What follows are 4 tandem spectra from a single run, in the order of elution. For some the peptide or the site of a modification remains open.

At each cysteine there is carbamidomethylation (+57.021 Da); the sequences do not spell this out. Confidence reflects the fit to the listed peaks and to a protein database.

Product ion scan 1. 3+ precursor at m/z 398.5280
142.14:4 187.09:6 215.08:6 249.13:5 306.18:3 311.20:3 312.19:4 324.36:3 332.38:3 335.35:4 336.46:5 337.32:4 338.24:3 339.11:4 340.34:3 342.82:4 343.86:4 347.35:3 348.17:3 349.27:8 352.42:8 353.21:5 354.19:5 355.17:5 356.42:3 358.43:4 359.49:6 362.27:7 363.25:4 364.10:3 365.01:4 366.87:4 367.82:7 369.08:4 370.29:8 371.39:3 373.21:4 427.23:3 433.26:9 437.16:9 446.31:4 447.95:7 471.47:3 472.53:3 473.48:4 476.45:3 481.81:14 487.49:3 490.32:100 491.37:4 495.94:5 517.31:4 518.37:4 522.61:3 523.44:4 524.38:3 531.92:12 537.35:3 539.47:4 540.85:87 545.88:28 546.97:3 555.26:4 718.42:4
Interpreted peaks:
- 427.23: y3
- 555.26: y4
- 718.42: y5
- 433.26: y6^2+
- 490.32: y7^2+
- 540.85: y8^2+
- 215.08: b2
- 531.92: y8-18^2+
Peptide call: ITNFYQN[Deamidated]HR - high; ITNFYQ[Deamidated]NHR - very low
Intensity explained: 45%
Bonds covered: 6 of 8
Source protein: Phospholipid-transporting ATPase accessory subunit CDC50 (CDC50, P25656)
Order not shown by the fragments: N7-R9

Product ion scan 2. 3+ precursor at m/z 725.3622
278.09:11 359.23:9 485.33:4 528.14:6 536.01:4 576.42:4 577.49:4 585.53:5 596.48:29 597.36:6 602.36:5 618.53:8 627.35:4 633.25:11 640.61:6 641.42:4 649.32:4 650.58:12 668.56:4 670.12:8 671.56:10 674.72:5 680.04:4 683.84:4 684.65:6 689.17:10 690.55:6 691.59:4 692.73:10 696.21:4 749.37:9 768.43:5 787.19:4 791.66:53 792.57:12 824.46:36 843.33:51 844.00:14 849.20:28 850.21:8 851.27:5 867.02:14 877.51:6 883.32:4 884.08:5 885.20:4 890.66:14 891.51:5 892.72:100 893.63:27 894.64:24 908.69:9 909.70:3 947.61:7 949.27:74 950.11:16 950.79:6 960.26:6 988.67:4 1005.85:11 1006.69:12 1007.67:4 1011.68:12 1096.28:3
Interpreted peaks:
- 359.23: y3
- 602.36: y5
- 749.37: y6
- 877.51: y7
- 670.12: y11^2+
- 791.66: y13^2+
- 849.20: y14^2+
- 892.72: y15^2+
- 949.27: y16^2+
- 633.25: y16^3+
- 1005.85: y17^2+
- 278.09: b2
- 536.01: b9^2+
- 649.32: b11^2+
- 908.69: b15^2+
Peptide call: YNISDSRPHVQQFQN[Deamidated]AIR - moderate; YNISDSRPHVQQFQ[Deamidated]NAIR - very low
Source protein: Phospholipid-transporting ATPase DRS2 (DRS2, P39524)

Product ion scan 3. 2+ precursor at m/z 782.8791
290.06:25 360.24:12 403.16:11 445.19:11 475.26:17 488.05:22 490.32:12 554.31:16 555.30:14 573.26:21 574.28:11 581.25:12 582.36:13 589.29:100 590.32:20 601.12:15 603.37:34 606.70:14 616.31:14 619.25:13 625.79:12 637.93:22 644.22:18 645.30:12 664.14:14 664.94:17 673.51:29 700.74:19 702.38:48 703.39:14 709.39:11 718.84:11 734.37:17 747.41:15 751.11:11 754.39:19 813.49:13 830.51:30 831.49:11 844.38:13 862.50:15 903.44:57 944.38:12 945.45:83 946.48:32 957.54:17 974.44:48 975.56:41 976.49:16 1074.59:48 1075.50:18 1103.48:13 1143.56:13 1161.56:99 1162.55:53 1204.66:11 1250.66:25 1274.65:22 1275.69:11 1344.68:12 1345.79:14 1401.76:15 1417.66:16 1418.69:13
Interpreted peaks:
- 360.24: y3
- 475.26: y4
- 589.29: y5
- 702.38: y6
- 830.51: y7
- 945.45: y8
- 1074.59: y9
- 1161.56: y10
- 581.25: y10^2+
- 1274.65: y11
- 637.93: y11^2+
- 1345.79: y12
- 673.51: y12^2+
- 290.06: b3
- 403.16: b4
- 490.32: b5
- 619.25: b6
- 734.37: b7
- 862.50: b8
- 1204.66: b11
- 1417.66: b13
- 1143.56: y10-18
- 844.38: b8-18
- 957.54: b9-18
- 590.32: y5 M+1
- 703.39: y6 M+1
- 831.49: y7 M+1
- 946.48: y8 M+1
- 1075.50: y9 M+1
- 1162.55: y10 M+1
- 1275.69: y11 M+1
- 1418.69: b13 M+1
Peptide call: AFALSEDQINDNVK as its M+1 isotope - moderate; AFALSEDQIN[Deamidated]DNVK - very low
Source protein: Alpha-1,3/1,6-mannosyltransferase ALG2 (ALG2, P43636)

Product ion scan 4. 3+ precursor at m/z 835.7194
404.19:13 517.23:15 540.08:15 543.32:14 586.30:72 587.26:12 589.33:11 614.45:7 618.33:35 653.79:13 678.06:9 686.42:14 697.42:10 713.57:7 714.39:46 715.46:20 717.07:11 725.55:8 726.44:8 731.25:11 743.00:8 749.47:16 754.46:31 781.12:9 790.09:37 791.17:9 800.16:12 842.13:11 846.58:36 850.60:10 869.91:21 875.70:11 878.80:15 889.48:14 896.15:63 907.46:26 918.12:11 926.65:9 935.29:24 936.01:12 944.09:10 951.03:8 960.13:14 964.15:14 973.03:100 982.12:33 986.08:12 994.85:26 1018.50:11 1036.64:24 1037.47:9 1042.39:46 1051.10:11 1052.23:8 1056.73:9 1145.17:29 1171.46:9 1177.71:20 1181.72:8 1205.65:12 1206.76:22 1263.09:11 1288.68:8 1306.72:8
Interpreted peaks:
- 404.19: y3
- 517.23: y4
- 618.33: y5
- 749.47: y6
- 850.60: y7
- 907.46: y8
- 1036.64: y9
- 982.12: y17^2+
- 543.32: b5
- 1042.39: b10
- 1205.65: b11
- 1306.72: b12
- 653.79: b12^2+
- 800.16: b14^2+
- 878.80: b16^2+
- 994.85: b18^2+
- 889.48: y8-18
- 1018.50: y9-18
- 973.03: y17-18^2+
- 1288.68: b12-18
- 986.08: b18-18^2+
- 1037.47: y9 M+1
Peptide call: VVSEQPN[Deamidated]SSLYTYEGTMTLNDR - high
Intensity explained: 39%
Bonds covered: 11 of 21
Source protein: Phospholipid-transporting ATPase DRS2 (DRS2, P39524)
Order not shown by the fragments: V1-Q5, P6-L10, N20-R22

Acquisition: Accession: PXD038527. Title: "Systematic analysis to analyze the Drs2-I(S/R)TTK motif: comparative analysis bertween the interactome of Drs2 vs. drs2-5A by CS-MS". Source organism: Saccharomyces cerevisiae. Experimental condition: material: cells; treatment: DSSO crosslinking 2.5 mM; extract: GFP-Trap pull-down. Proteolysis: trypsin. The fragmentation method was CID, and the measurements were made on LTQ Orbitrap Velos. Fragments were measured at unit resolution, so match them within 0.5 m/z.